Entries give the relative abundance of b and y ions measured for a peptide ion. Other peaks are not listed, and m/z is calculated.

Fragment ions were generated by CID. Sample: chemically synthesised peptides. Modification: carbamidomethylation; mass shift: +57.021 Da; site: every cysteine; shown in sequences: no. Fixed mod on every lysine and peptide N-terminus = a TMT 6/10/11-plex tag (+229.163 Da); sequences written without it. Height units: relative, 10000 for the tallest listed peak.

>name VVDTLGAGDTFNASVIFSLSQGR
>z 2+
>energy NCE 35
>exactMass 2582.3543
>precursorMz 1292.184
mz:428.307; relInt:1000; ann:b2
mz:447.231; relInt:600; ann:y4
mz:543.334; relInt:7798; ann:b3
mz:560.315; relInt:800; ann:y5
mz:644.382; relInt:2400; ann:b4
mz:647.347; relInt:1600; ann:y6
mz:713.378; relInt:400; ann:y13++
mz:757.466; relInt:3000; ann:b5
mz:763.902; relInt:100; ann:y14++
mz:794.416; relInt:3301; ann:y7
mz:814.487; relInt:3000; ann:b6
mz:885.524; relInt:4099; ann:b7
mz:907.500; relInt:3999; ann:y8
mz:913.955; relInt:200; ann:y18++
mz:942.546; relInt:1300; ann:b8
mz:1006.568; relInt:1300; ann:y9
mz:1021.021; relInt:100; ann:y20++
mz:1057.573; relInt:9502; ann:b9
mz:1093.600; relInt:2100; ann:y10
mz:1158.620; relInt:900; ann:b10
mz:1164.637; relInt:1700; ann:y11
mz:1305.689; relInt:400; ann:b11
mz:1419.732; relInt:1400; ann:b12
mz:1425.749; relInt:800; ann:y13
mz:1490.769; relInt:1500; ann:b13
mz:1526.796; relInt:10000; ann:y14
mz:1577.801; relInt:900; ann:b14
mz:1641.823; relInt:1700; ann:y15
mz:1676.869; relInt:900; ann:b15
mz:1698.845; relInt:3799; ann:y16
mz:1769.882; relInt:1500; ann:y17
mz:1789.953; relInt:2200; ann:b16
mz:1826.903; relInt:4199; ann:y18
mz:1937.022; relInt:900; ann:b17
mz:1939.987; relInt:1000; ann:y19

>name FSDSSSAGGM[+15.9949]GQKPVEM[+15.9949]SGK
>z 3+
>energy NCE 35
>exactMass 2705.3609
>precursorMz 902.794
mz:579.298; relInt:10000; ann:b3
mz:857.927; relInt:10000; ann:b13++
mz:869.965; relInt:3999; ann:y12++
mz:955.988; relInt:2000; ann:b15++
mz:992.528; relInt:3999; ann:y7
mz:1020.509; relInt:2000; ann:b16++
mz:1021.027; relInt:2000; ann:y16++
mz:1064.543; relInt:10000; ann:y17++
mz:1166.053; relInt:2000; ann:b19++

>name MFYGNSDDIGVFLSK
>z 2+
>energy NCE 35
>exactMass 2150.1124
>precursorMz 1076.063
mz:361.211; relInt:1100; ann:b1
mz:376.276; relInt:3501; ann:y1
mz:463.308; relInt:1801; ann:y2
mz:508.279; relInt:1700; ann:b2
mz:576.392; relInt:800; ann:y3
mz:671.342; relInt:1500; ann:b3
mz:723.460; relInt:2700; ann:y4
mz:728.364; relInt:600; ann:b4
mz:740.896; relInt:400; ann:y12++
mz:822.529; relInt:1000; ann:y5
mz:842.407; relInt:1000; ann:b5
mz:879.550; relInt:3101; ann:y6
mz:929.439; relInt:1000; ann:b6
mz:992.634; relInt:5898; ann:y7
mz:1044.466; relInt:10000; ann:b7
mz:1107.661; relInt:3701; ann:y8
mz:1159.493; relInt:5200; ann:b8
mz:1222.688; relInt:600; ann:y9
mz:1272.577; relInt:2000; ann:b9
mz:1309.720; relInt:6299; ann:y10
mz:1329.598; relInt:1200; ann:b10
mz:1423.763; relInt:700; ann:y11
mz:1428.667; relInt:1600; ann:b11
mz:1480.785; relInt:1600; ann:y12
mz:1575.735; relInt:400; ann:b12
mz:1643.848; relInt:500; ann:y13
mz:1688.819; relInt:700; ann:b13
mz:1775.851; relInt:200; ann:b14
mz:1790.916; relInt:500; ann:y14

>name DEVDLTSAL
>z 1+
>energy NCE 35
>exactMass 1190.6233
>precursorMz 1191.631
mz:345.197; relInt:400; ann:b1
mz:474.240; relInt:1300; ann:b2
mz:573.308; relInt:1400; ann:b3
mz:688.335; relInt:10000; ann:b4
mz:801.419; relInt:4500; ann:b5
mz:902.467; relInt:5000; ann:b6
mz:989.499; relInt:3601; ann:b7
mz:1060.536; relInt:5698; ann:b8

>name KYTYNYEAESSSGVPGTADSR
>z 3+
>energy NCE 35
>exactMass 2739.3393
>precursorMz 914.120
mz:262.151; relInt:200; ann:y2
mz:426.273; relInt:100; ann:b3++
mz:448.215; relInt:100; ann:y4
mz:517.249; relInt:200; ann:y11++
mz:564.826; relInt:400; ann:b5++
mz:606.284; relInt:200; ann:y6
mz:646.358; relInt:900; ann:b6++
mz:703.337; relInt:7798; ann:y7
mz:710.879; relInt:2800; ann:b7++
mz:746.398; relInt:1500; ann:b8++
mz:802.405; relInt:600; ann:y8
mz:810.919; relInt:3601; ann:b9++
mz:851.539; relInt:200; ann:b3
mz:854.435; relInt:2300; ann:b10++
mz:859.427; relInt:1400; ann:y9
mz:863.879; relInt:300; ann:y17++
mz:897.951; relInt:500; ann:b11++
mz:941.467; relInt:600; ann:b12++
mz:946.459; relInt:1300; ann:y10
mz:969.978; relInt:3301; ann:b13++
mz:1014.602; relInt:100; ann:b4
mz:1019.512; relInt:10000; ann:b14++
mz:1033.491; relInt:1200; ann:y11
mz:1096.549; relInt:100; ann:b16++
mz:1120.523; relInt:1200; ann:y12
mz:1128.645; relInt:200; ann:b5
mz:1182.592; relInt:100; ann:b18++
mz:1240.105; relInt:1700; ann:b19++
mz:1249.566; relInt:400; ann:y13
mz:1283.621; relInt:100; ann:b20++
mz:1291.709; relInt:300; ann:b6
mz:1320.603; relInt:900; ann:y14
mz:1420.751; relInt:200; ann:b7
mz:1449.645; relInt:100; ann:y15
mz:1491.788; relInt:100; ann:b8
mz:1620.831; relInt:100; ann:b9

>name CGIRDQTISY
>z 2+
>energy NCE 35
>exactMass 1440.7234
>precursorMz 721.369
mz:269.113; relInt:700; ann:y2
mz:382.197; relInt:100; ann:y3
mz:390.201; relInt:800; ann:b1
mz:416.221; relInt:3101; ann:b5++
mz:441.719; relInt:100; ann:y7++
mz:447.222; relInt:600; ann:b2
mz:480.250; relInt:900; ann:b6++
mz:483.245; relInt:200; ann:y4
mz:498.261; relInt:100; ann:y8++
mz:530.774; relInt:3000; ann:b7++
mz:560.306; relInt:1300; ann:b3
mz:587.316; relInt:5400; ann:b8++
mz:611.304; relInt:500; ann:y5
mz:630.832; relInt:10000; ann:b9++
mz:831.434; relInt:2900; ann:b5
mz:882.432; relInt:400; ann:y7
mz:959.493; relInt:300; ann:b6
mz:995.516; relInt:300; ann:y8
mz:1052.537; relInt:1500; ann:y9
mz:1060.541; relInt:600; ann:b7
mz:1173.625; relInt:700; ann:b8
mz:1260.657; relInt:200; ann:b9